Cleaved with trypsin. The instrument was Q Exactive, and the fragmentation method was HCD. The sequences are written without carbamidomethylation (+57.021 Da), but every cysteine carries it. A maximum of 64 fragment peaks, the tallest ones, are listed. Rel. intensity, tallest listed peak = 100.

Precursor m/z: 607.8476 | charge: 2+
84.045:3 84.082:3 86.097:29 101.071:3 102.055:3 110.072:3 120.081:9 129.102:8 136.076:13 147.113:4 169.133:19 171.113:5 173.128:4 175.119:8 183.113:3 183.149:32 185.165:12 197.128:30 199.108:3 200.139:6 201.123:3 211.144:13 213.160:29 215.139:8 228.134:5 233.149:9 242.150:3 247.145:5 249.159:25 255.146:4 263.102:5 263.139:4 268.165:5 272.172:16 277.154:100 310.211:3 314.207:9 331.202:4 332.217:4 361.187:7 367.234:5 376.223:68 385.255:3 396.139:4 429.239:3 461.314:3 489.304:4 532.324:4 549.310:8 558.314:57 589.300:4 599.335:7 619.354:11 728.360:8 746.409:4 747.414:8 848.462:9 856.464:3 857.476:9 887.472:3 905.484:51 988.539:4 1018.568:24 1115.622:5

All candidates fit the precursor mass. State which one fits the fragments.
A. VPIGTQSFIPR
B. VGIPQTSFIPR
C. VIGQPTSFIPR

Choice A (VPIGTQSFIPR).

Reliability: 0.99
Peaks accounted for: 175.119: y1 | 272.172: y2 | 385.255: y3 | 532.324: y4 | 619.354: y5 | 747.414: y6 | 848.462: y7 | 905.484: y8 | 1018.568: y9 | 1115.622: y10 | 558.314: y10^2 | 197.128: b2 | 310.211: b3 | 367.234: b4 | 255.146: y2-NH3 | 887.472: y8-H2O | 549.310: y10-H2O^2 | 169.133: a2 | 599.335: p-NH3^2 | 171.113: int IG | 183.149: int PI-CO | 211.144: int PI | 268.165: int PIG | 84.045: imm Q-NH3 | 86.097: imm L/I | 101.071: imm Q | 120.081: imm F